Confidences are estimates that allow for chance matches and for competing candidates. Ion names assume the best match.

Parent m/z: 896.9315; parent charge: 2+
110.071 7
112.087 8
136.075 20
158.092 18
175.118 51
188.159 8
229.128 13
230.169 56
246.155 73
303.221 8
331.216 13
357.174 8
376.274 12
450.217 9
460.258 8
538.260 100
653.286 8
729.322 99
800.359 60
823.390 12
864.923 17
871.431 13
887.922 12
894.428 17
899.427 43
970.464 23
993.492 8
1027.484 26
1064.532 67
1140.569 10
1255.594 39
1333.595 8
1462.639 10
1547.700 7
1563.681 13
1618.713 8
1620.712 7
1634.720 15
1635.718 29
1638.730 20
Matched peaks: 175.118 -> y1 +R, 246.155 -> y2 +A, 538.260 -> y4 +YE, 653.286 -> y5 +D, 823.390 -> y7 +GL, 894.428 -> y8 +A, 993.492 -> y9 +V, 1064.532 -> y10 +A, 1333.595 -> y13 +D(-h2o)GD, 1462.639 -> y14 +E, 331.216 -> b1 +(tmt)-T, 460.258 -> b2 +E, 729.322 -> b5 +D(-h2o)GD, 800.359 -> b6 +A, 899.427 -> b7 +V, 970.464 -> b8 +A, 1027.484 -> b9 +G, 1140.569 -> b10 +L, 1255.594 -> b11 +D, 1547.700 -> b13 +YE, 158.092 -> y1-NH3, 229.128 -> y2-NH3, 303.221 -> a1, 871.431 -> a7, 887.922 -> precursor-H2O++, 357.174 -> internal DAVA, 112.087 -> Imm-R-NH3, 136.075 -> Imm-Y, 230.169 -> tag ion
Peptide candidates:
1. (tmt)-TED(-h2o)GDAVAGLDYEAR (45%)
2. (tmt)-TEDGD(-h2o)AVAGLDYEAR (40%)
Localization is not certain.
Species: Chlamydomonas reinhardtii; Measured neutral mass: 1791.848 Da

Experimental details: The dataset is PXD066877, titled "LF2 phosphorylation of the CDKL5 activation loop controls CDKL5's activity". Species sampled: Chlamydomonas reinhardtii. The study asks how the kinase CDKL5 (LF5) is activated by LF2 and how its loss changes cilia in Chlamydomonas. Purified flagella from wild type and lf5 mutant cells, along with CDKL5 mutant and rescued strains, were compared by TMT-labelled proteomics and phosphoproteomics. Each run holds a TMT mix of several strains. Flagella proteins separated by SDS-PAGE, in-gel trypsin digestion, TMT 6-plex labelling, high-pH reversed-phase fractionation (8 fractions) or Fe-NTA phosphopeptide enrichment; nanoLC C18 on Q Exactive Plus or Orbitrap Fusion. The sample: method: TMT 6-plex, Q Exactive Plus. Proteolysis was carried out with trypsin. The technique used to fragment the peptides was HCD.